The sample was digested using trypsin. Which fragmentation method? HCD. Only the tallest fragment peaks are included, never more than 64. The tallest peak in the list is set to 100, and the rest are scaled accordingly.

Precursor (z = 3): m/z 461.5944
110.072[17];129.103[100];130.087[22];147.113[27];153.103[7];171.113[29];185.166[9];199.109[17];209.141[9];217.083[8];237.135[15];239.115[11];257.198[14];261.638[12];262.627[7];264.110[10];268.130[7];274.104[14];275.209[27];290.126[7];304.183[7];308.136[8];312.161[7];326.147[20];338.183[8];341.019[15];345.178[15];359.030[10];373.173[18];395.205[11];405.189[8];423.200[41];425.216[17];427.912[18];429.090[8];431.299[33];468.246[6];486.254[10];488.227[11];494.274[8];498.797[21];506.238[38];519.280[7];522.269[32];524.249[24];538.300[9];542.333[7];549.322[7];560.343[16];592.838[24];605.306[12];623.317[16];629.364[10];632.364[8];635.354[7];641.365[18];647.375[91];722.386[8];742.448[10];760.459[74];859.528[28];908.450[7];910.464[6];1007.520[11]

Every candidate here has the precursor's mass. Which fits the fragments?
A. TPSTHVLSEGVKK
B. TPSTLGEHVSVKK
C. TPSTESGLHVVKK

A. b and y ions that find a matching peak: 16 for A, 7 for B and 7 for C.

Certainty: 99%
Identified fragments: {"y1-H2O": 129.103, "y6": 647.375, "y7": 760.459, "int PSTH": 423.200, "b5-H2O": 506.238, "y4": 431.299, "int PSTHV": 522.269, "a2": 171.113, "y8": 859.528, "y1": 147.113, "y2": 275.209, "b5": 524.249, "y11(2+)": 592.838, "y1-NH3": 130.087, "y9(2+)": 498.797, "int STH": 326.147, "y12(3+)": 427.912, "int SEGV": 373.173, "y12(2+)": 641.365, "immonium H": 110.072, "int STHV": 425.216, "b2": 199.109, "b6": 623.317, "y5": 560.343, "int HV": 237.135, "int SEG": 274.104, "y2-H2O": 257.198, "b6-H2O": 605.306, "int TH": 239.115, "y6-H2O": 629.364, "y7-H2O": 742.448, "int HV-CO": 209.141, "int STH-H2O": 308.136, "y12-H2O(2+)": 632.364, "int SE": 217.083, "int THV": 338.183, "y10(2+)": 549.322, "y5-H2O": 542.333, "int PSTHVL": 635.354, "b5(2+)": 262.627, "b6(2+)": 312.161, "b3-H2O": 268.130}